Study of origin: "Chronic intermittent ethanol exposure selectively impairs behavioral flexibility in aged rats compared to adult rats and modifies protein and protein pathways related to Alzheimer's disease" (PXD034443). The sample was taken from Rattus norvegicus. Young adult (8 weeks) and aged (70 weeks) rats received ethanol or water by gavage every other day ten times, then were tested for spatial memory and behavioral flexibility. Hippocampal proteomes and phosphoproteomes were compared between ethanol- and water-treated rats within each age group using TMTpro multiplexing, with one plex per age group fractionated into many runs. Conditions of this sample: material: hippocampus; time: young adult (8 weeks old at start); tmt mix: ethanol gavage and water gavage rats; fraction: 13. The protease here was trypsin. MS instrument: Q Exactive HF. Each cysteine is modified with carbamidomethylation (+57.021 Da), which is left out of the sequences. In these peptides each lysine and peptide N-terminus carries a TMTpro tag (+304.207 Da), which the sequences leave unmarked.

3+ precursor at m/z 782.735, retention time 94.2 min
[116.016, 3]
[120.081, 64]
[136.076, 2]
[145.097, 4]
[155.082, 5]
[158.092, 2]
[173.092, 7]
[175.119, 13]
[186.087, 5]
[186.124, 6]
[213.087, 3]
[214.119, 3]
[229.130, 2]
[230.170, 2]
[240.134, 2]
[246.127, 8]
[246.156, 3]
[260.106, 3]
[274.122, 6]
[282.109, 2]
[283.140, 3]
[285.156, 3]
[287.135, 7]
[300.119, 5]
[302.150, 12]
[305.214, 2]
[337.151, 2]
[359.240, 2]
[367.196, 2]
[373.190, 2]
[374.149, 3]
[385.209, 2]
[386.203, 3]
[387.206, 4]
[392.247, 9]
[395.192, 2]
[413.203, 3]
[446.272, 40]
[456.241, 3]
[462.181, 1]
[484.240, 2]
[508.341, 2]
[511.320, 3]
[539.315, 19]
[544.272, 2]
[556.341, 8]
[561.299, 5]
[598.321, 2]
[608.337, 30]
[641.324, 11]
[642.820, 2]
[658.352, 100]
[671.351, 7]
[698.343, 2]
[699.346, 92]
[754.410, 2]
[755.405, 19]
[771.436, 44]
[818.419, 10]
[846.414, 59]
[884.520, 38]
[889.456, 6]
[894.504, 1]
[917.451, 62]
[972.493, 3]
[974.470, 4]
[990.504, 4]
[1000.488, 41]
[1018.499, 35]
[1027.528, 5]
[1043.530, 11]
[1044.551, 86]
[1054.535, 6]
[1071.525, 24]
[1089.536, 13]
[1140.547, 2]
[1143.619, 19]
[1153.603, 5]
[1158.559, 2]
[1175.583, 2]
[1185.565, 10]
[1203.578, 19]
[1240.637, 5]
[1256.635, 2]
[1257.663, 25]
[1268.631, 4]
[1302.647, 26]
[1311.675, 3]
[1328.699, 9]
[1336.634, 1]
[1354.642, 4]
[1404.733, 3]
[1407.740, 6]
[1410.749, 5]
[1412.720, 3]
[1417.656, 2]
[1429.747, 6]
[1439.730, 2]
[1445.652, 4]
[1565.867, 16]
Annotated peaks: 120.081 -> Imm-F; 145.097 -> internal AT-CO; 155.082 -> internal AT-H2O; 158.092 -> y1-NH3; 173.092 -> internal AT; 175.119 -> y1; 186.087 -> internal AN; 186.124 -> internal NV-CO; 213.087 -> internal PD; 214.119 -> internal NV; 229.130 -> y2-NH3; 246.127 -> internal CL-CO; 246.156 -> y2; 260.106 -> internal VC; 274.122 -> internal CL; 282.109 -> internal PDS-H2O; 285.156 -> internal ANV; 287.135 -> internal TAN; 300.119 -> internal PDS; 305.214 -> cleaved tag; 359.240 -> y3; 373.190 -> internal VCL; 374.149 -> internal NVC; 386.203 -> internal TANV; 387.206 -> internal CLL; 392.247 -> b1; 413.203 -> internal LPDS; 446.272 -> y4; 484.240 -> internal PDSLA; 511.320 -> a2; 539.315 -> b2; 544.272 -> y5-NH3; 561.299 -> y5; 641.324 -> y6-NH3; 658.352 -> y6; 671.351 -> a3; 699.346 -> b3; 754.410 -> y7-NH3; 771.436 -> y7; 818.419 -> a4; 846.414 -> b4; 884.520 -> y8; 889.456 -> a5; 917.451 -> b5; 990.504 -> a6; 1000.488 -> b6-H2O; 1018.499 -> b6; 1027.528 -> y9-NH3; 1044.551 -> y9; 1071.525 -> b7-H2O; 1089.536 -> b7; 1143.619 -> y10; 1175.583 -> a8; 1185.565 -> b8-H2O; 1203.578 -> b8; 1240.637 -> y11-NH3; 1257.663 -> y11; 1302.647 -> b9; 1311.675 -> y12-NH3; 1328.699 -> y12; 1412.720 -> y13-NH3; 1429.747 -> y13; 1445.652 -> b10-NH3
Top hit: SFCFATANVCLLPDSLAR 0.99
Backbone bonds with an ion: 17 of 17
Protein match: Sphingomyelin phosphodiesterase 3 (Smpd3, O35049)
Location: 123-140
Neutral mass: 2345.183 Da
Residues the ladder does not order: none